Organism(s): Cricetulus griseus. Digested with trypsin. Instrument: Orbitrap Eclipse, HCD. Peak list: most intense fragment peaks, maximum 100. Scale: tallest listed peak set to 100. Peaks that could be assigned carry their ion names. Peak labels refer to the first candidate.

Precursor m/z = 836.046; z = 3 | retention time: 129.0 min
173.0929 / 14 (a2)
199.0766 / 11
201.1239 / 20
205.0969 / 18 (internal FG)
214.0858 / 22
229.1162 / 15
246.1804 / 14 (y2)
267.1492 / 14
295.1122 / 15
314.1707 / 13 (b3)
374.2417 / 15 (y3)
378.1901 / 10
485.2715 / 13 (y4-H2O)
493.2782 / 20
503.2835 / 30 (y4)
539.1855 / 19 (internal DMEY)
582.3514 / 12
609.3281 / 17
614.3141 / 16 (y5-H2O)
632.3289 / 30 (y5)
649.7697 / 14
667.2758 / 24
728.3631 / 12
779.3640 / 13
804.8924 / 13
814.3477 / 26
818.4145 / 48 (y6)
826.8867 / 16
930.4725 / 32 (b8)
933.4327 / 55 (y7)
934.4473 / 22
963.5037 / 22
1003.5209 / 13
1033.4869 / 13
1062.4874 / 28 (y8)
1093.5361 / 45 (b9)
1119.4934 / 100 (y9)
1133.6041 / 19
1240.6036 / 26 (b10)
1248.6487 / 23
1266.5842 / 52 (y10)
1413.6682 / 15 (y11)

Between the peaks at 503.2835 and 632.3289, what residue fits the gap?
The residue matching the gap of 129.0454 is glutamate (E), residue mass 129.0426.

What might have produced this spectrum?
EALIKDMEYFFGEDWEEQVK (probable)

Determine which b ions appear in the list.
b3, b8, b9 and b10.

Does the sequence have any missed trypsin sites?
1, after K5.

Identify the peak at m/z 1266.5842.
For m/z 1266.5842, the assignment is y10: the last 10 residues (FGEDWEEQVK), charge 1+.